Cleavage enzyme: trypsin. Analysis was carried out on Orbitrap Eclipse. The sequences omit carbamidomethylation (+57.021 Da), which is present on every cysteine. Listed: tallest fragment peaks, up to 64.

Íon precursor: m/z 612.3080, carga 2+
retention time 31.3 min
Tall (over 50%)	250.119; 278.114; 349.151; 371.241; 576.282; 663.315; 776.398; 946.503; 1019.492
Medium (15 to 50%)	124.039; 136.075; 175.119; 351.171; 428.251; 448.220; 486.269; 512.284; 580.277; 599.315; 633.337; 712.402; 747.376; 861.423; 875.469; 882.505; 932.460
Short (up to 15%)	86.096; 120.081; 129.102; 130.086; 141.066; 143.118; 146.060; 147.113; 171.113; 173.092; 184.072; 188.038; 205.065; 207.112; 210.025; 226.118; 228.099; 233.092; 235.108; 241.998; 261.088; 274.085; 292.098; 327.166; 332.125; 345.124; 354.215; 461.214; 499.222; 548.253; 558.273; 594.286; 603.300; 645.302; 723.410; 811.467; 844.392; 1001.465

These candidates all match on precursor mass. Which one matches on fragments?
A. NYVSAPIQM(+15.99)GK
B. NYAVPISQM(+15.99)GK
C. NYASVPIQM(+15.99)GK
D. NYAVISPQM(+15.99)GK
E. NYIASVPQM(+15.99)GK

Answer D: NYAVISPQM(+15.99)GK.

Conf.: high
Assignments:
  86.096 imm L/I
  129.102 y1-H2O
  130.086 y1-NH3
  136.075 imm Y
  143.118 internal AV-CO
  147.113 y1
  171.113 internal AV
  207.112 internal YA-CO
  226.118 internal PQ
  235.108 internal YA
  250.119 a2
  261.088 b2-NH3
  278.114 b2
  332.125 b3-NH3
  349.151 b3
  351.171 y3
  448.220 b4
  512.284 y5-CH4SO
  576.282 y5
  599.315 y6-CH4SO
  603.300 parent-H2O 2+
  645.302 y6-H2O
  663.315 y6
  712.402 y7-CH4SO
  776.398 y7
  811.467 y8-CH4SO
  875.469 y8
  882.505 y9-CH4SO
  946.503 y9
Likely co-fragmented peptide: GM(+15.99)SANNFDPVR [z=2] - y1 175.119, b2 205.065, b3 292.098, y3 371.241, y4 486.269, y5 633.337, y6 747.376, y7 861.423, y8 932.460, y9 1019.492